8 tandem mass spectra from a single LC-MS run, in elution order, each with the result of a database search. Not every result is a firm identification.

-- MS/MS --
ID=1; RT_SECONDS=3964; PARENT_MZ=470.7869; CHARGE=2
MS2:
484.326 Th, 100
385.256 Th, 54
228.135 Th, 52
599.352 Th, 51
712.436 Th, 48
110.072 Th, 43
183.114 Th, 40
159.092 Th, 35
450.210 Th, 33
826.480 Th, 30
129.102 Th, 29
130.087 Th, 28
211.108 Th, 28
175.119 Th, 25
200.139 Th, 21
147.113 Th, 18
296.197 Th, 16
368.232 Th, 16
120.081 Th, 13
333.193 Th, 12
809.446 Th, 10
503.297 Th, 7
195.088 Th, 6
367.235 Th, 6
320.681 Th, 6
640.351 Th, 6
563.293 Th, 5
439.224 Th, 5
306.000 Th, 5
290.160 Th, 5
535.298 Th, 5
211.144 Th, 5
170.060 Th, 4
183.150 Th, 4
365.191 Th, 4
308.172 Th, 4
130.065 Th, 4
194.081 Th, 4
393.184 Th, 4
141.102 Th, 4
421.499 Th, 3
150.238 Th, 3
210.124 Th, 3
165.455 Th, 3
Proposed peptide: LNLDVPIR selected as M+1 [99%]
Modifications: none; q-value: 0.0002
Matched peaks: y1 = 175.119; y3 = 385.256; y4 = 484.326; y5 = 599.352; y6 = 712.436; y7 = 826.480; b2 = 228.135; y3-NH3 = 368.232; y7-NH3 = 809.446; b2-H2O = 210.124; b2-NH3 = 211.108; b4-NH3 = 439.224; a2 = 200.139; PI-CO internal = 183.150; PI internal = 211.144

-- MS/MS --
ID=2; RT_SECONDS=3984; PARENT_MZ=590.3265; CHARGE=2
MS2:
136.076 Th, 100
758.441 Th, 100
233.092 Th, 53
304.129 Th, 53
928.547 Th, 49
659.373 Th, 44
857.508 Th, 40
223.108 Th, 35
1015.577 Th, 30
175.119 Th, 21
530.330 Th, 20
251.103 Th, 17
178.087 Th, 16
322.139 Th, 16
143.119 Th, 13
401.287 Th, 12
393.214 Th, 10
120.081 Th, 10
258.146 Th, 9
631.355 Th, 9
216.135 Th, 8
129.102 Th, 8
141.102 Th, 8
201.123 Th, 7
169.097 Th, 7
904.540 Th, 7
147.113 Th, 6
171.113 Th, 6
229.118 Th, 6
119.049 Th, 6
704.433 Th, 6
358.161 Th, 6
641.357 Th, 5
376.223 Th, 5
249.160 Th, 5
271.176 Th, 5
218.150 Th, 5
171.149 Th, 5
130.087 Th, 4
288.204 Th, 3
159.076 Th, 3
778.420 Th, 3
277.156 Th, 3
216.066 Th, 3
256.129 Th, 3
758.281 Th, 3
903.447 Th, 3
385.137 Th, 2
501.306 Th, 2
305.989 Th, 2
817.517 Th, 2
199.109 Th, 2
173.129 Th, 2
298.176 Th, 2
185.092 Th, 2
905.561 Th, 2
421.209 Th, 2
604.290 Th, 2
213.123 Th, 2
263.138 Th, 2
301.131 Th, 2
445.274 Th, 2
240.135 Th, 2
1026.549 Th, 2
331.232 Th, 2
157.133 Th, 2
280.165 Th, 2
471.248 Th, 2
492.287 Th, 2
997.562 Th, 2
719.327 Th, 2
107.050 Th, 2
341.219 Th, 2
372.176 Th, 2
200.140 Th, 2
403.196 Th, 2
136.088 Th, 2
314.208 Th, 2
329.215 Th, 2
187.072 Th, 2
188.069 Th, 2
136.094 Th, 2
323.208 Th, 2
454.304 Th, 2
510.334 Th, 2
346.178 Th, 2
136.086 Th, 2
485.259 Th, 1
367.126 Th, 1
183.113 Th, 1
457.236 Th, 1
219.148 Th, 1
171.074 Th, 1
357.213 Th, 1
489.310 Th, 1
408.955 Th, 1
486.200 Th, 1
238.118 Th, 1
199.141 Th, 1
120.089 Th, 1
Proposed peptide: YSAVVEEIIR selected as M+1 [99%]
Modifications: none; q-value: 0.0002
Matched peaks: y1 = 175.119; y2 = 288.204; y3 = 401.287; y4 = 530.330; y5 = 659.373; y6 = 758.441; y7 = 857.508; y8 = 928.547; y9 = 1015.577; b2 = 251.103; b3 = 322.139; b4 = 421.209; y2-NH3 = 271.176; y5-H2O = 641.357; y9-H2O = 997.562; b2-H2O = 233.092; b3-H2O = 304.129; b4-H2O = 403.196; a2 = 223.108; a4 = 393.214; AV-CO internal = 143.119; SA internal = 159.076; AV internal = 171.113; VE-CO internal = 201.123; VE internal = 229.118; SAV-H2O internal = 240.135; SAV internal = 258.146; SAVV internal = 357.213; VEE internal = 358.161; EEI internal = 372.176; VEEI internal = 471.248; EEII internal = 485.259; imm Y = 136.076

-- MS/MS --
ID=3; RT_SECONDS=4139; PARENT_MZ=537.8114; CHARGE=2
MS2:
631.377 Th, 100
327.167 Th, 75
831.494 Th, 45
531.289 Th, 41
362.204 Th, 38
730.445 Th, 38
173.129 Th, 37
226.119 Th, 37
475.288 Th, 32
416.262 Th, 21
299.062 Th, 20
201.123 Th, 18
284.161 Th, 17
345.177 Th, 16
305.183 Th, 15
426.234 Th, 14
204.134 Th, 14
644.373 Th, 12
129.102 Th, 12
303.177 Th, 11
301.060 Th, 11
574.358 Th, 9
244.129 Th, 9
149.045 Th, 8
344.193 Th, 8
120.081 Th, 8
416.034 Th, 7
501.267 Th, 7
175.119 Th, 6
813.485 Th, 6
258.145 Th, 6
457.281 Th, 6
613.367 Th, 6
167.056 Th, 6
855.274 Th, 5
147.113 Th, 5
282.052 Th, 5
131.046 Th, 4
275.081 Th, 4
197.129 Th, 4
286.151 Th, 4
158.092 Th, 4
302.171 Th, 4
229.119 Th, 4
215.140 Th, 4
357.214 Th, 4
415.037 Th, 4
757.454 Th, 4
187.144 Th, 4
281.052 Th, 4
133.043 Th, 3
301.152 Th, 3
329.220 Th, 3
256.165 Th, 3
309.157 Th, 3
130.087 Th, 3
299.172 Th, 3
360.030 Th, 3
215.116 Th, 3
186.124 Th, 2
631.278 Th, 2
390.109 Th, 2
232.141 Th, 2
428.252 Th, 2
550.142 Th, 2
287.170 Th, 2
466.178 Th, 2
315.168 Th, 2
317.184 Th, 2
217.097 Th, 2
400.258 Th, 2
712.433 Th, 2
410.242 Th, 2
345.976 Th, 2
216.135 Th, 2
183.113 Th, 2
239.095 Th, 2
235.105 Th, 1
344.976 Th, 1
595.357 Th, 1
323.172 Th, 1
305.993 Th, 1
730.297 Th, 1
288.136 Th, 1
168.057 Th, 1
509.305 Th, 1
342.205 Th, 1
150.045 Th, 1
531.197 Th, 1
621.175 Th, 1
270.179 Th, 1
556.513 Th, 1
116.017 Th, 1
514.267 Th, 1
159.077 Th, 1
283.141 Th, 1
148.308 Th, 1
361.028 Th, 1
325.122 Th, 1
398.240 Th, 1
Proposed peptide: [Carbamyl]-SITVGVIGTGK [90%]
Modifications: carbamylation on the N-terminus; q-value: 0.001
Matched peaks: y1 = 147.113; y2 = 204.134; y3 = 305.183; y4 = 362.204; y5 = 475.288; y6 = 574.358; y7 = 631.377; y8 = 730.445; y9 = 831.494; b1 = 131.046; b2 = 244.129; b3 = 345.177; b5 = 501.267; y1-H2O = 129.102; y1-NH3 = 130.087; y2-H2O = 186.124; y3-H2O = 287.170; y4-H2O = 344.193; y5-H2O = 457.281; y7-H2O = 613.367; y8-H2O = 712.433; y8-NH3++ = 357.214; y9-H2O = 813.485; b2-H2O = 226.119; b3-H2O = 327.167; b4-H2O = 426.234; a2 = 216.135; a3 = 317.184; GT internal = 159.077; TV-CO internal = 173.129; TV-H2O internal = 183.113; IT-CO internal = 187.144; IT-H2O internal = 197.129; TV internal = 201.123; IT internal = 215.140; VGV internal = 256.165; TVG internal = 258.145; GVI internal = 270.179

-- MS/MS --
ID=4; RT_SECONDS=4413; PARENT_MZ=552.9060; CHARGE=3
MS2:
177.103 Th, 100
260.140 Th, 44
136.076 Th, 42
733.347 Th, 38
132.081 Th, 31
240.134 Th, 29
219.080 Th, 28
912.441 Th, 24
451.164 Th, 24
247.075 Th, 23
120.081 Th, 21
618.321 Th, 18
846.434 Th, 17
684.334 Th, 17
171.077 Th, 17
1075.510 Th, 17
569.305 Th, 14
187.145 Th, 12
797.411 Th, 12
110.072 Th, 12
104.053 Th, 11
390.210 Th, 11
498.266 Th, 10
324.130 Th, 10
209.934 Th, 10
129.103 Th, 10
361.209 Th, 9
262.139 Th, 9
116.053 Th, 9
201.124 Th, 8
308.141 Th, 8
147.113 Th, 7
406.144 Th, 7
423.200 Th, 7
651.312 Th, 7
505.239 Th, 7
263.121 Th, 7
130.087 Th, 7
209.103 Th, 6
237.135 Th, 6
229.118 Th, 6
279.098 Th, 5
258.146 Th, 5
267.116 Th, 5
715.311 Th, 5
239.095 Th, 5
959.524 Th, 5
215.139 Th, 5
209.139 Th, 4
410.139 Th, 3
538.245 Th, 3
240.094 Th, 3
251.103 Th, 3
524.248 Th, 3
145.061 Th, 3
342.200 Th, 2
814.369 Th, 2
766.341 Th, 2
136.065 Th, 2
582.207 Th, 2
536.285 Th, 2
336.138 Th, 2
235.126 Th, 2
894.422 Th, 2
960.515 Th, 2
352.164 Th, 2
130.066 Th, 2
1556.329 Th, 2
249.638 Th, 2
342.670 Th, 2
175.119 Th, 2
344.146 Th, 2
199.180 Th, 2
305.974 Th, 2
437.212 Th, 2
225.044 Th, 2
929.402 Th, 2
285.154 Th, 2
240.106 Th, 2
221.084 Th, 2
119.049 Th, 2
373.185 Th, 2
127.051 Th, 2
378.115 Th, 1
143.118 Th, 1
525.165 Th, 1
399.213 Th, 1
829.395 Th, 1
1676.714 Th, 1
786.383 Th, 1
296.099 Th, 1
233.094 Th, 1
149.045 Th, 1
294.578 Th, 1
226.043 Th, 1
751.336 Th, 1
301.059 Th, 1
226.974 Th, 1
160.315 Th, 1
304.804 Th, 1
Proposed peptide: [Carbamidomethyl]-FMDMYDLDAHVDK [70%]
Matched peaks: y1 = 147.113; y2 = 262.139; y3 = 361.209; y4 = 498.266; y4++ = 249.638; y5 = 569.305; y5++ = 285.154; y6 = 684.334; y6++ = 342.670; y7 = 797.411; y7++ = 399.213; y8 = 912.441; y9 = 1075.510; b2 = 336.138; b3 = 451.164; b4 = 582.207; y1-H2O = 129.103; y1-NH3 = 130.087; y7-H2O++ = 390.210; y8-H2O = 894.422; a1 = 177.103; a2 = 308.141; DL-CO internal = 201.124; AH internal = 209.103; HV-CO internal = 209.139; MD-CO internal = 219.080; DL internal = 229.118; HV internal = 237.135; MD internal = 247.075; YD-CO internal = 251.103; YD internal = 279.098; DAH internal = 324.130; DLD internal = 344.146; HVD internal = 352.164; MDM internal = 378.115; DMY internal = 410.139; DAHV internal = 423.200; LDAH internal = 437.212; DMYD internal = 525.165; imm M = 104.053; imm H = 110.072; imm F = 120.081; imm Y = 136.076

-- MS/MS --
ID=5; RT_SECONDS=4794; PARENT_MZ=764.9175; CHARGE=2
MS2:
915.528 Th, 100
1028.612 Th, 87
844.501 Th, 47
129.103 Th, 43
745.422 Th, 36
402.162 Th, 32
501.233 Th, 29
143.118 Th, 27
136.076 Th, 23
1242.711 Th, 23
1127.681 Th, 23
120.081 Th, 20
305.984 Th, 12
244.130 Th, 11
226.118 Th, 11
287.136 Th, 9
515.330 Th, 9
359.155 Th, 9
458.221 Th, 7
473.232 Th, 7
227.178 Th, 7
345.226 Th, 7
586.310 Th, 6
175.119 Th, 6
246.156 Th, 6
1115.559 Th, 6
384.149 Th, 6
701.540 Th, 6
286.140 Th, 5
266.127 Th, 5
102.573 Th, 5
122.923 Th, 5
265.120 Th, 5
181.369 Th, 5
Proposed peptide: [Carbamyl]-DKDVIAVTEAVVAR [80%] or DK[Carbamyl]DVIAVTEAVVAR [5%]
Positional isomers that this scan does not fully resolve.
Matched peaks (first sequence): y1 = 175.119; y2 = 246.156; y3 = 345.226; y5 = 515.330; y7 = 745.422; y9 = 915.528; y10 = 1028.612; y11 = 1127.681; y12 = 1242.711; b2 = 287.136; b3 = 402.162; b4 = 501.233; b3-H2O = 384.149; KD internal = 244.130

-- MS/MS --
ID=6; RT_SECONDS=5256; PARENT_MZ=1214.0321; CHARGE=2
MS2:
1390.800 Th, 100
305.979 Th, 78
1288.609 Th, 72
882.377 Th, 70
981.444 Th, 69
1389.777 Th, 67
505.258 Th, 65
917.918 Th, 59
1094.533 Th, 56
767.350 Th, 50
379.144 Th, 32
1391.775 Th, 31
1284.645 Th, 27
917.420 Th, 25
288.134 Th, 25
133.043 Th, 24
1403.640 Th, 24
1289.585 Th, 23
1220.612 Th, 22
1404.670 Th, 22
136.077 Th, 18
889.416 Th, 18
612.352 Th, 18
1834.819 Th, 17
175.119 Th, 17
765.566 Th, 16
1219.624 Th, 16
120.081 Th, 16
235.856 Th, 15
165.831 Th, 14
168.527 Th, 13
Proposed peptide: FAC[Carbamidomethyl]VDGPEFDGHLVDFDQAMR selected as M+1 [99%]
Modifications: carbamidomethylation on C3; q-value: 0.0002
Matched peaks: y1 = 175.119; y4 = 505.258; y6 = 767.350; y7 = 882.377; y8 = 981.444; y9 = 1094.533; y11 = 1288.609; y12 = 1403.640; y16++ = 917.420; b3 = 379.144; imm F = 120.081; imm C(cam) = 133.043; y16++ isotope = 917.918

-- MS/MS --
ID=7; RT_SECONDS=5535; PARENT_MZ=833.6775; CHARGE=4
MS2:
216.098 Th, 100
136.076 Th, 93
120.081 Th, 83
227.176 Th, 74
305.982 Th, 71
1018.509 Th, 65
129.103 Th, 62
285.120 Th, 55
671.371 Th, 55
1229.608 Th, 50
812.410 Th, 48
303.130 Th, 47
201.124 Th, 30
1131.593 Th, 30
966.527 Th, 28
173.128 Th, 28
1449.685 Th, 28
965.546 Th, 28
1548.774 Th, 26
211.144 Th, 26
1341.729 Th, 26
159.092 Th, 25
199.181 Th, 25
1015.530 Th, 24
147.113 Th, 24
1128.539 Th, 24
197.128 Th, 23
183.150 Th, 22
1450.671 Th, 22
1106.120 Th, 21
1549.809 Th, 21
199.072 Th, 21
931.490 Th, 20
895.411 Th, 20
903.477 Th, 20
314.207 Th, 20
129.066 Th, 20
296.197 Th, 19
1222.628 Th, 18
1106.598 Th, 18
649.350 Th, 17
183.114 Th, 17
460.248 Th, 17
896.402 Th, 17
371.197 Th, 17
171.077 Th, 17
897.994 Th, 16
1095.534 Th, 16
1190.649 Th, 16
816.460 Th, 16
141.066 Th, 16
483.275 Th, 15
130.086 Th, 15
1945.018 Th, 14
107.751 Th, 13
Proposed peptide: TNSILLPHVIEYNSSIVGYTNTTYSDTAKK selected as M+2 [75%] or TNSILLPHVIEYN[Deamidated]SSIVGYTNTTYSDTAKK selected as M+1 [10%]
The 1 Da shift has two readings: isotope or deamidation.
Matched peaks (first sequence): y1 = 147.113; y6 = 649.350; y7 = 812.410; y11 = 1229.608; y13 = 1449.685; b2 = 216.098; b3 = 303.130; y1-H2O = 129.103; y1-NH3 = 130.086; b2-NH3 = 199.072; b3-H2O = 285.120; SIL-H2O internal = 296.197; SIL internal = 314.207; imm Y = 136.076

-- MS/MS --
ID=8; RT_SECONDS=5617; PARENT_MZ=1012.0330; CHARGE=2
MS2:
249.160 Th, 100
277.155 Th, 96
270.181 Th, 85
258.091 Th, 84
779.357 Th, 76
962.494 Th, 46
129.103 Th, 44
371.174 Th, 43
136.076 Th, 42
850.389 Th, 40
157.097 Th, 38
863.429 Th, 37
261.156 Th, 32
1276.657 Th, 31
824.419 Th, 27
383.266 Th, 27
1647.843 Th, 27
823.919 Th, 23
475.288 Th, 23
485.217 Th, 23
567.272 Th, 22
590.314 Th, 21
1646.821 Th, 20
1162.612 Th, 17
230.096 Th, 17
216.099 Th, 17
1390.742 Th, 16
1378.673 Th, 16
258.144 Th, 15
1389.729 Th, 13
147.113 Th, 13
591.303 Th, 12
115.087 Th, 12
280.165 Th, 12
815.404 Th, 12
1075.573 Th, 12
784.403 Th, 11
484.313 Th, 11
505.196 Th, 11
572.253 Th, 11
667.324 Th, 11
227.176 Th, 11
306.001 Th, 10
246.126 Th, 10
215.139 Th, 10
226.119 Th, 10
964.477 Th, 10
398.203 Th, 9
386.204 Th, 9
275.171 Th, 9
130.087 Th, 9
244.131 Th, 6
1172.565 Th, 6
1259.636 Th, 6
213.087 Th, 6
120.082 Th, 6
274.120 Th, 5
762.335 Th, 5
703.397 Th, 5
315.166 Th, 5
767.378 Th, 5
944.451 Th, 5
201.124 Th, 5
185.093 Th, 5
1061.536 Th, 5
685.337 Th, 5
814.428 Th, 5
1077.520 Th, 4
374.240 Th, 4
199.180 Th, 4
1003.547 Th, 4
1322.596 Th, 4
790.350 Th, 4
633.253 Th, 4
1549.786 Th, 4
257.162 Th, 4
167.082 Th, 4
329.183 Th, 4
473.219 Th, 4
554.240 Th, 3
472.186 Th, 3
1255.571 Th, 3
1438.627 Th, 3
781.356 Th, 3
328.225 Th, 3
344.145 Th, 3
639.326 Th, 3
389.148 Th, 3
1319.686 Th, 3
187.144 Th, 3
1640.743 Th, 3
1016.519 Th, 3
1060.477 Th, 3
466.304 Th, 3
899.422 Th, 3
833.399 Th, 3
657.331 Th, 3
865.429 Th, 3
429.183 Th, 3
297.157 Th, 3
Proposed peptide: LYVPC[Carbamidomethyl]INSIVC[Carbamidomethyl]IDTINK selected as M+1 [90%]
Modifications: carbamidomethylation on C5 and carbamidomethylation on C11; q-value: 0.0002
Matched peaks: y1 = 147.113; y2 = 261.156; y3 = 374.240; y4 = 475.288; y5 = 590.314; y6 = 703.397; y7 = 863.429; y8 = 962.494; y9 = 1075.573; y10 = 1162.612; y11 = 1276.657; y12 = 1389.729; y14 = 1646.821; y14++ = 823.919; b2 = 277.155; y1-H2O = 129.103; y1-NH3 = 130.087; y2-NH3 = 244.131; y11-NH3 = 1259.636; y14-NH3++ = 815.404; a2 = 249.160; INS-H2O internal = 297.157; INS internal = 315.166; TIN internal = 329.183; PC[Carbamidomethyl]I internal = 371.174; C[Carbamidomethyl]ID internal = 389.148; PC[Carbamidomethyl]IN internal = 485.217; PC[Carbamidomethyl]INS internal = 572.253; PC[Carbamidomethyl]INSI internal = 685.337; imm Y = 136.076; y14++ isotope = 824.419; y12 isotope = 1390.742

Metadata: In terms of species, the sample is from Clostridioides difficile 630. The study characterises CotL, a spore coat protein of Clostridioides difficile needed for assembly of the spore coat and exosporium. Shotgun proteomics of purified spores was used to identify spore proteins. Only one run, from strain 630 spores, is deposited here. Conditions of this sample: strain: 630; material: spores; extract: total spore proteins, urea 8 M. Digestion enzyme: trypsin. These are HCD spectra acquired on Q Exactive HF.